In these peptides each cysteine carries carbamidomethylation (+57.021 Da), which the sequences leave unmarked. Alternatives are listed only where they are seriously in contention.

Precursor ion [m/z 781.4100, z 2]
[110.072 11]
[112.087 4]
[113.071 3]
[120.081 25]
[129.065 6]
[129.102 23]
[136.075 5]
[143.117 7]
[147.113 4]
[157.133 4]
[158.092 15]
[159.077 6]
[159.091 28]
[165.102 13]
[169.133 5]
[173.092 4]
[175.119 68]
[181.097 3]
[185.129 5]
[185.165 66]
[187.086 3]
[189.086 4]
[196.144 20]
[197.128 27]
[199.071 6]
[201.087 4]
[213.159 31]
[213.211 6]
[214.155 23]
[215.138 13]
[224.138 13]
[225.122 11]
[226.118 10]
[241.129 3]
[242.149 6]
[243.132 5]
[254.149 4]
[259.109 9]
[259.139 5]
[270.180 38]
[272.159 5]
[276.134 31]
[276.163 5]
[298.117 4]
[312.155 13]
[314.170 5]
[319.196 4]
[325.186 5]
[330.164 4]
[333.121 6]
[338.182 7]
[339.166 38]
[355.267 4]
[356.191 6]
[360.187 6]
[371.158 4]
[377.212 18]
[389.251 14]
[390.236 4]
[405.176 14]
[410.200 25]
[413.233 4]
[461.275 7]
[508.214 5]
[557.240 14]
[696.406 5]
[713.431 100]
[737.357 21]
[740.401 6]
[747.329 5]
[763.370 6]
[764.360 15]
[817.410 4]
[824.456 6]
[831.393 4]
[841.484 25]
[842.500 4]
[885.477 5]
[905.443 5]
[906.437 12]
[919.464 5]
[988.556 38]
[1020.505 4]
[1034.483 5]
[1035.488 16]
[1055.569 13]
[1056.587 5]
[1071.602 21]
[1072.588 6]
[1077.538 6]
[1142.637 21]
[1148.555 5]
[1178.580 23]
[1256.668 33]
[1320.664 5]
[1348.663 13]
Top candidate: QLNAM(ox)FQPQVTLR
Probability: 98%
Other contenders: none in contention
Modified residues: oxidation on M5; Formula: C68H112N20O20S; Cleavages seen: 7 of 12; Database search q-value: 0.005; Order taken from the database: Q1-L2, A4-M5, P8-V10, T11-L12
Annotated peaks: 175.119 is y1 | 389.251 is y3 | 713.431 is y6 | 841.484 is y7 | 988.556 is y8 | 1320.664 is y11 | 242.149 is b2 | 356.191 is b3 | 158.092 is y1-NH3 | 696.406 is y6-NH3 | 824.456 is y7-NH3 | 1256.668 is y11-CH4SO | 224.138 is b2-H2O | 225.122 is b2-NH3 | 338.182 is b3-H2O | 339.166 is b3-NH3 | 410.200 is b4-NH3 | 557.240 is b5-NH3 | 831.393 is b7-H2O | 214.155 is a2 | 325.186 is int. PQV | 333.121 is int. NAM(ox) | 112.087 is R-NH3 immonium | 120.081 is F immonium

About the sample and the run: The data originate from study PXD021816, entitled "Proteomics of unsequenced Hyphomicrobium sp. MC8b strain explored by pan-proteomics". Species sampled: Hyphomicrobium sp. MC8b. The sample: strain: MC8b; material: cells; medium: mineral minimal medium; time: exponential phase; genome: PRJEB40967. Protease used: trypsin. The spectra were recorded on Q Exactive HF.